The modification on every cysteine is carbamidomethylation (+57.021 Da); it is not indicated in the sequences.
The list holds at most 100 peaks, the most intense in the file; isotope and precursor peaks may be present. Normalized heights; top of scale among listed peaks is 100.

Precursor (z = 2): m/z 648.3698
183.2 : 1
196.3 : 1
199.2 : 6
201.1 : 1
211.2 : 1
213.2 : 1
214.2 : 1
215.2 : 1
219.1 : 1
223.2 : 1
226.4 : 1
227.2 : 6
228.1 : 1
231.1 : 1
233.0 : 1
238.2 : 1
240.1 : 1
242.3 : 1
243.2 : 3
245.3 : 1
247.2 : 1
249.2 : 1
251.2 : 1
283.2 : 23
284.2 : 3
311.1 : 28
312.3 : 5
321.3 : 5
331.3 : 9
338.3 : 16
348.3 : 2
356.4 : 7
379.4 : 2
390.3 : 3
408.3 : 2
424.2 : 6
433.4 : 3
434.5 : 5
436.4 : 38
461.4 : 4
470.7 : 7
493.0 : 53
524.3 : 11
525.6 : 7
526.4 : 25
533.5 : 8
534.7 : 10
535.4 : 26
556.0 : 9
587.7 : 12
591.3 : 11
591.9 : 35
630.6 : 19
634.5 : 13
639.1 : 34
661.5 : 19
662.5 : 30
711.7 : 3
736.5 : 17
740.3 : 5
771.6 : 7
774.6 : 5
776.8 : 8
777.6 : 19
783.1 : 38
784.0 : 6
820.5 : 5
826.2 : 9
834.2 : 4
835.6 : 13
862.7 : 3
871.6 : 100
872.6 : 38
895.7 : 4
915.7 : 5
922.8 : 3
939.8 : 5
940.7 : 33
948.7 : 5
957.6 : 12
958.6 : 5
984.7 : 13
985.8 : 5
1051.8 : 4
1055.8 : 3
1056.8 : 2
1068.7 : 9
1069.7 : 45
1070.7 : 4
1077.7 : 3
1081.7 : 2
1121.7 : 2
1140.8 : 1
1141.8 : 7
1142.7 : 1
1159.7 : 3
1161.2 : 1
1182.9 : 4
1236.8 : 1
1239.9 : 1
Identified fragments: y2 +R(+10)K(+8) = 321.3, y3 +L = 434.5, y4 +V = 533.5, y5 +E = 662.5, y6 +D = 777.6, y7 +Y = 940.7, y8 +E = 1069.7, y8++ = 535.4, y9 +L = 1182.9, y9++ = 591.9, b2 +IL = 227.2, b3 +E = 356.4, b5 +YD = 634.5, b7 +EV = 862.7, b9 +LR(+10) = 1141.8, y8-H2O++ = 526.4, b3-H2O = 338.3, b8-H2O = 957.6, a2 = 199.2, precursor-H2O++ = 639.1, b8-H2O isotope = 958.6, y8 isotope = 1070.7, b9 isotope = 1142.7
Potential peptides:
1) ILEYDEVLR(+10)K(+8)	0.99
Molecular formula: C46[13C]12H96N8[15N]6O18; Matched intensity: 35%; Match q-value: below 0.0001; Protein: Protein translocase subunit SecA 1 (secA1, A6QF62); Observed mass: 1294.725 Da

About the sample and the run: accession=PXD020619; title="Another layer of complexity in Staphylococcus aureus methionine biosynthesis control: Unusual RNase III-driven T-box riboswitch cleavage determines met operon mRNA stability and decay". Organism: Staphylococcus aureus subsp. aureus str. Newman. Sample details: strain: Newman; material: cells; medium: chemically defined medium without methionine; treatment: methionine addition after methionine deprivation; dose: 10 mM methionine. Protein digestion was performed with trypsin. Fragments were measured at unit resolution, so match them within 0.5 m/z.